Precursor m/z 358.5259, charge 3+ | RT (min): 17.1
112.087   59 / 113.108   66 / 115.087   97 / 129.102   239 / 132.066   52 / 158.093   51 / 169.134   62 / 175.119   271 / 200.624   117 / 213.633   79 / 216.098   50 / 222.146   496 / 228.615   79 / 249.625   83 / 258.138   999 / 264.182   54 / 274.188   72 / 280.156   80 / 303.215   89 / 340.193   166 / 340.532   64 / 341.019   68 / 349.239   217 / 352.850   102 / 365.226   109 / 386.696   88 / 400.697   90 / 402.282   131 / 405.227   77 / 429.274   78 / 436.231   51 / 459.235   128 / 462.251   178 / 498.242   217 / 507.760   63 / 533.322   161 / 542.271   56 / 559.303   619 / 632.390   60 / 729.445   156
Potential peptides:
* RSRDPGMVR [high]
PTMs: none
Chemical formula: C42H76N18O13S
Calculated mass: 1072.5560 Da
Taxon: Homo sapiens
Neutral mass: 1072.556 Da
Stretches of unproven order: S2-R3
What each peak is: y1 at 175.119 | y2 at 274.188 | y3 at 405.227 | y4 at 462.251 | y5 at 559.303 | y5^2 at 280.156 | y8^2 at 459.235 | b3^2 at 200.624 | b4^2 at 258.138 | b7^2 at 400.697 | y1-NH3 at 158.093 | y5-NH3 at 542.271 | b4-NH3 at 498.242 | b4-NH3^2 at 249.625 | p-NH3^3 at 352.850 | immonium R-NH3 at 112.087
Likely co-fragmented peptide: SQKPVMVKR, charge 3, m/z 358.21; its peaks: b2 at 216.098 | y2 at 303.215 | y3 at 402.282 | y4 at 533.322 | y5 at 632.390 | y6 at 729.445

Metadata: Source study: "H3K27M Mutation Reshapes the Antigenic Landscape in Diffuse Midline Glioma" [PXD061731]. The biological source of the sample is Homo sapiens. Experimental condition: strain: BT245; material: cells; genotype: H3K27M mutant (parental); health: diffuse midline glioma, H3K27-altered; treatment: untreated; medium: tumour stem medium; extract: HLA class I immunoprecipitation (W6/32). Protease digestion: not performed. Spectra were recorded on Orbitrap Exploris 480 using HCD fragmentation.